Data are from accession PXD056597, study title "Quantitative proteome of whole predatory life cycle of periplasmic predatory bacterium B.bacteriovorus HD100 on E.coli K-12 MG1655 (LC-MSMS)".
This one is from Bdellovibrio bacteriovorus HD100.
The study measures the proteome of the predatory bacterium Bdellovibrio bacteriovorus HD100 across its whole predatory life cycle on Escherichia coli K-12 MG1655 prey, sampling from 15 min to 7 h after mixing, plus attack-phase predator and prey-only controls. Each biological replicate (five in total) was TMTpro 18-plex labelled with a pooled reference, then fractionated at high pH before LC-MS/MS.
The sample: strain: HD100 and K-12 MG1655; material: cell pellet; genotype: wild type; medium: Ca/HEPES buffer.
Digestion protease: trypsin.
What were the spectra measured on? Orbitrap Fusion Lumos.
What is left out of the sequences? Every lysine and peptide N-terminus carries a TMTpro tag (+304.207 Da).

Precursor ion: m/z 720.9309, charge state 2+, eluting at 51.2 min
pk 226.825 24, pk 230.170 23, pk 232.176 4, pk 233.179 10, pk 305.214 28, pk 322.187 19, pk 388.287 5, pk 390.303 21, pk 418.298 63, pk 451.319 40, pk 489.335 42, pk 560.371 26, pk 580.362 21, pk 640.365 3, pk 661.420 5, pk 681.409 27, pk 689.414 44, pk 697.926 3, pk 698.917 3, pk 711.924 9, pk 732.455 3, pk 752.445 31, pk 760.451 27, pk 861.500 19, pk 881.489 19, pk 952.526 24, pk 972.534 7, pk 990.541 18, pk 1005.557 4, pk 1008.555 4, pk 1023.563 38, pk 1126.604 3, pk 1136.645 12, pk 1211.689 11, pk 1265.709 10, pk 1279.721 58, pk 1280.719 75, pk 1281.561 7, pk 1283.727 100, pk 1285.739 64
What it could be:
  LAAEATEK (0.99)
PTMs: only the fixed ones
Formula: C51[13C]14H111N11[15N]4O20
Error: -0.6 ppm
Share of listed intensity explained: 54%
Bond coverage: 7 of 7
Protein match: Large ribosomal subunit protein bL9 (rplI, Q6MRP1)
Position in protein: 35-42
Protein's organism: Bdellovibrio bacteriovorus
Residues the ladder does not order: none
Fragment ions: 305.214 intact tag, 390.303 a1, 418.298 b1, 451.319 y1, 489.335 b2, 560.371 b3, 580.362 y2, 661.420 a4, 681.409 y3, 689.414 b4, 711.924 precursor-H2O++, 732.455 a5, 752.445 y4, 760.451 b5, 861.500 b6, 881.489 y5, 952.526 y6, 972.534 b7-H2O, 990.541 b7, 1005.557 y7-H2O, 1023.563 y7